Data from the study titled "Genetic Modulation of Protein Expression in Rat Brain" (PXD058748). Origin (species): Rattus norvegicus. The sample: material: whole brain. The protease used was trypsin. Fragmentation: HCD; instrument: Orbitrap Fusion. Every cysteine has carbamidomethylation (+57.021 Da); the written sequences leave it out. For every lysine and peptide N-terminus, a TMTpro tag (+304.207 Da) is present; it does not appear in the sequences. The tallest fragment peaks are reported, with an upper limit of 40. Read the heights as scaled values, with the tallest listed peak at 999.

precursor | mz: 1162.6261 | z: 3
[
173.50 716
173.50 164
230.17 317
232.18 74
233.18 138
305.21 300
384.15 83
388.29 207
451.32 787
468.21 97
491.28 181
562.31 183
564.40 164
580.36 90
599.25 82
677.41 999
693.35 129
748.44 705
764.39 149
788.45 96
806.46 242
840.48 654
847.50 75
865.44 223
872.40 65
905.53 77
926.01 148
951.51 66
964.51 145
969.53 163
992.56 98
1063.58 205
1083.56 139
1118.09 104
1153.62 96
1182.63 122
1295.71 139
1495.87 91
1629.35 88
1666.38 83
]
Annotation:
451.32,y1
580.36,y2
677.41,y3
806.46,y4
905.53,y5
992.56,y6
491.28,b2
562.31,b3
693.35,b4
764.39,b5
865.44,b6
964.51,b7
1063.58,b8
1495.87,b9
748.44,b9^2
926.01,b12^2
969.53,b13^2
1118.09,b16^2
1153.62,b17^2
788.45,y4-H2O
305.21,whole tag
Possible peptides:
* GEAMATVVKPEESPAEATSSVEPEK (almost certain, 99%)
Modifications: only the fixed ones
Calculated monoisotopic mass: 3484.8429 Da
Precursor error: +3.9 ppm
Share of listed intensity explained: 60%
Backbone bonds with an ion: 18 of 24
Stretches of unproven order: G1-E2, P10-E12, P14-E16, T18-S19